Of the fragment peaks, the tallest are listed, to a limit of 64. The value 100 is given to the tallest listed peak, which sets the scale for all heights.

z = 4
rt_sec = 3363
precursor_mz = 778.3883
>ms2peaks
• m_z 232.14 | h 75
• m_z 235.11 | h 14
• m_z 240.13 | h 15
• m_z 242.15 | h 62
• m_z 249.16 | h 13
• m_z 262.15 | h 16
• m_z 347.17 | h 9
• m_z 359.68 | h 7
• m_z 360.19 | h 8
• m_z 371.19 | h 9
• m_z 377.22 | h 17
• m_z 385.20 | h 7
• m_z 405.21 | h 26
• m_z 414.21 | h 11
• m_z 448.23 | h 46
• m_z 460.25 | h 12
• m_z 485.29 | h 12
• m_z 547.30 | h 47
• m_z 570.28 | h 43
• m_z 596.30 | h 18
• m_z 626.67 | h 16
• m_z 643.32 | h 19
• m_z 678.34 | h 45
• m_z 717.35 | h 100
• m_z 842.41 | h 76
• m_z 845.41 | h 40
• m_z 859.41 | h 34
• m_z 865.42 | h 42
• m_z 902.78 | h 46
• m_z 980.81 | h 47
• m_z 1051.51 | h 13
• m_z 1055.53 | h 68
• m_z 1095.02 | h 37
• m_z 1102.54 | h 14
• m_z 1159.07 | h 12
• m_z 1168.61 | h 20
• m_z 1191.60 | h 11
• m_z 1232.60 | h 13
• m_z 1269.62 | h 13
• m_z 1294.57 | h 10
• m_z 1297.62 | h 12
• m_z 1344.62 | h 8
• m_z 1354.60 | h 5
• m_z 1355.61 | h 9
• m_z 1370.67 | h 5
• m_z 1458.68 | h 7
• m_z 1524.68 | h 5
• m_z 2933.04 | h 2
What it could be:
* GIAYIEFKSEADAEKNLEEKQGAEIDGR (almost certain)
Modified residues: none | Molecular formula: C134H212N36O49 | Mass error: +1.2 ppm | Cleavages seen: 14 of 27 | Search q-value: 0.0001 | Neutral mass: 3109.524 Da | Stretches of unproven order: G1-I2, I5-E6, E10-D12, A13-E18, E19-K20, G22-E24, G27-R28
Annotation:
y2 232.14
int AY 235.11
b3 242.15
y3 347.17
a4 377.22
b4 405.21
y8-H2O^2+ 414.21
y4 460.25
y16^3+ 596.30
y7 717.35
y8 845.41
y24^3+ 902.78
y26^3+ 980.81
y19^2+ 1051.51
y20^2+ 1095.02
y10 1102.54
y21^2+ 1159.07
b11-H2O 1191.60
y22^2+ 1232.60

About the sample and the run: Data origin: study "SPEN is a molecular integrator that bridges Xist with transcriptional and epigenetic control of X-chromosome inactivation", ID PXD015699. Sampled organism(s): Mus musculus. Recorded for this sample: material: nuclear extract; extract: GFP-trap immunoprecipitate. Cleavage enzyme: trypsin. Instrument and fragmentation method: Q Exactive HF-X, HCD.